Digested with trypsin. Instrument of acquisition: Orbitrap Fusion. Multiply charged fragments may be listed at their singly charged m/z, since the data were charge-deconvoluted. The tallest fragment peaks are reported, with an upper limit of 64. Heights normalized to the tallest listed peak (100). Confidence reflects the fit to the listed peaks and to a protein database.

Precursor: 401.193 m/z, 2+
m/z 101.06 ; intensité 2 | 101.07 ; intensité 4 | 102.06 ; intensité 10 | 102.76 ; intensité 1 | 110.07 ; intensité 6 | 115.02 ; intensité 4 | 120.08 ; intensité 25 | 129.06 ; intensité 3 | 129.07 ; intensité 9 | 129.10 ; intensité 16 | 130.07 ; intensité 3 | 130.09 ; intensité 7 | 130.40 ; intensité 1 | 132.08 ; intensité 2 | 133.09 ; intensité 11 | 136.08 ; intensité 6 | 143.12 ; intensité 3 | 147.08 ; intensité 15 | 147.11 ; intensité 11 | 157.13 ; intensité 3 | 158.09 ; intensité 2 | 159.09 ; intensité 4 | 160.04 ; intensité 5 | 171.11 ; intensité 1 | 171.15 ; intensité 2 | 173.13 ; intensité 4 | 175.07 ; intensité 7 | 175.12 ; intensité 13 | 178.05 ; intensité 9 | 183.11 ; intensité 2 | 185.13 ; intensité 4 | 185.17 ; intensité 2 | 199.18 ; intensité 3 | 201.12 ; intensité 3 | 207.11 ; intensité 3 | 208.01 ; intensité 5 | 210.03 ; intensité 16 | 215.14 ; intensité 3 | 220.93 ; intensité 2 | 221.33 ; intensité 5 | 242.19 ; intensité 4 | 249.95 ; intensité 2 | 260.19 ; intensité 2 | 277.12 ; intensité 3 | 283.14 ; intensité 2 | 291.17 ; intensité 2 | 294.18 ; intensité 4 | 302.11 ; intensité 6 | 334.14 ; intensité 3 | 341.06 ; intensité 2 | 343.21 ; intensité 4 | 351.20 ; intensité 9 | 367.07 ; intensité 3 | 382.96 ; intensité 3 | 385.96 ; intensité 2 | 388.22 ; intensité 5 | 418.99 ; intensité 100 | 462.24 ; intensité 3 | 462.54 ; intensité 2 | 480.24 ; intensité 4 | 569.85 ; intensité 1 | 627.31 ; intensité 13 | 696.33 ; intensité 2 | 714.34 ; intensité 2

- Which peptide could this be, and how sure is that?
  SSFEGFK (confidence 0.99)

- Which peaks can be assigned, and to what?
  y1: 147.11
y2: 294.18
y3: 351.20
y4: 480.24
y5: 627.31
y6: 714.34
b2: 175.07
y1-H2O: 129.10
y1-NH3: 130.09
y4-H2O: 462.24
y6-H2O: 696.33
a2: 147.08
internal-FEG: 334.14
imm(E): 102.06
imm(F): 120.08

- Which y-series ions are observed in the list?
  y1, y2, y3, y4, y5 and y6.